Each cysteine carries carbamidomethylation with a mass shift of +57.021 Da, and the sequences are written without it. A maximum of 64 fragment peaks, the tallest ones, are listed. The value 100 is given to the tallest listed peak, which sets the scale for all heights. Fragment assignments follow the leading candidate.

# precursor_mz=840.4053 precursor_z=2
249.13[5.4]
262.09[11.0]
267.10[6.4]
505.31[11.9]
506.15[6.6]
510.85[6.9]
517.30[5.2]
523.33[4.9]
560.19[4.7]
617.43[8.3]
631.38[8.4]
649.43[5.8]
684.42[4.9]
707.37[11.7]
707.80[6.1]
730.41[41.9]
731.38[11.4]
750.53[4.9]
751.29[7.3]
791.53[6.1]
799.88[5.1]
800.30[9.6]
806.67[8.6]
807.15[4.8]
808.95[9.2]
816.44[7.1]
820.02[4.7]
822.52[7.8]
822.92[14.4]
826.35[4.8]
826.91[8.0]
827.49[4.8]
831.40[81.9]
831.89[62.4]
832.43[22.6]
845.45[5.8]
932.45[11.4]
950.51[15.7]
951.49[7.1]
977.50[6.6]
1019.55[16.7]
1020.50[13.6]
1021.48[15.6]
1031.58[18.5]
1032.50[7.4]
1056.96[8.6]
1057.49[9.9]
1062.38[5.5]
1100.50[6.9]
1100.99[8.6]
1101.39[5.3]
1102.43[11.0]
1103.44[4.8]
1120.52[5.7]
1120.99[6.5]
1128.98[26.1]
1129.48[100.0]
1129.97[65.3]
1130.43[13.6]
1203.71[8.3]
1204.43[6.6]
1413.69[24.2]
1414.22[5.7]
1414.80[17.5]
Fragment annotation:
505.31,y5+
730.41,y7+ +PQ
845.45,y8+ +D
1031.58,y9+ +W
1102.43,y10+ +A
1203.71,y11+ +T
1413.69,y13+ +PL
707.37,y13++
267.10,b2+ +EH
649.43,b6+
950.51,b8+ +WD
249.13,b2-H2O+
560.19,b5-H2O+
631.38,b6-H2O+
932.45,b8-H2O+
1019.55,a9+
831.40,parent-H2O++
731.38,y7+ M+1
951.49,b8+ M+1
1032.50,y9+ M+1
1103.44,y10+ M+1
Best match: EHPLTAWDPQATTGR
Conf.: 0.99
Lower-ranked matches: none
PTMs: none | Chemical formula: C73H110N22O24 | Monoisotopic mass: 1678.8063 Da | Mass error: -6.1 ppm | Backbone bonds with an ion: 7 of 14 | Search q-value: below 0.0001 | Source protein: Uncharacterized protein (AB1Y20_019981, A0AB34JTT7) | Species: Prymnesium parvum

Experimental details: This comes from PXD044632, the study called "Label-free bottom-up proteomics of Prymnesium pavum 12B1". The sample under study is from Prymnesium parvum. The sample: strain: 12B1; material: lyophilized cell pellet; extract: tryptic peptides (urea/SDS lysate). The sample was digested using trypsin. Instrument: Orbitrap Fusion (fragmentation by CID). Fragment tolerance: 0.5 m/z.